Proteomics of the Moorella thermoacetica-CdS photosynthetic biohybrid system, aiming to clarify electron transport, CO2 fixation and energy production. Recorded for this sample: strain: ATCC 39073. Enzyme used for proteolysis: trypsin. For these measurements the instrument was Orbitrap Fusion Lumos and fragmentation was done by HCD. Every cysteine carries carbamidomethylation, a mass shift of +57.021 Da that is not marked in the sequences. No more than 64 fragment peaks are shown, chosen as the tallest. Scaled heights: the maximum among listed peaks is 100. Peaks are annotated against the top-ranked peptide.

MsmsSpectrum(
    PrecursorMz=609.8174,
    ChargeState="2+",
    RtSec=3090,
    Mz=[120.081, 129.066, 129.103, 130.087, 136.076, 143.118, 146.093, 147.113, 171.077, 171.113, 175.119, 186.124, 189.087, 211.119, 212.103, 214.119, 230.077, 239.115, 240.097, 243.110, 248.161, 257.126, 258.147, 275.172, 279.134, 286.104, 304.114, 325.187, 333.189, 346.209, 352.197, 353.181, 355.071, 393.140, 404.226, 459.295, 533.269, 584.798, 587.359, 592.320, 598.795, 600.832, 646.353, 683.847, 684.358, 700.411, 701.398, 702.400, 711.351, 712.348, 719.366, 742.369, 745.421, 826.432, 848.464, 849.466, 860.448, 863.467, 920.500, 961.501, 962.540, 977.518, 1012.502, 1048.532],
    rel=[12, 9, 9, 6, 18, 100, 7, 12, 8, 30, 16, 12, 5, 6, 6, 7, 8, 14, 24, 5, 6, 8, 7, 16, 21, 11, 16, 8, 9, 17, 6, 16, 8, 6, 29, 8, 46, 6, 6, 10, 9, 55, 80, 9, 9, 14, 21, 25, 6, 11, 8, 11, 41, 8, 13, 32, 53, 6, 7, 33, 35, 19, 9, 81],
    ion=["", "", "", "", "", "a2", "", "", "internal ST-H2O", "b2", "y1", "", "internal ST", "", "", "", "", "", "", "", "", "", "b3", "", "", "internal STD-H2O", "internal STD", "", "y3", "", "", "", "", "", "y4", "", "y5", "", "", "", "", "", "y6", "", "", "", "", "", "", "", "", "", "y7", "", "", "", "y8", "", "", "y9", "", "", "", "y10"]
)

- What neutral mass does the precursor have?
  Using (m/z − 1.00728) × 2, the mass is 1217.620 Da.

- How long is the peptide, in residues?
  12 amino acid residues.

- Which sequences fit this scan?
  GISTDVLEASAR - strong, 90%
Likely interfering peptide: QQLFNQLAGAK, 2+, precursor 609.34. Ions: y1 (147.113), b2 (257.126), y3 (275.172), y4 (346.209), y5 (459.295), y7 (701.398), y8 (848.464)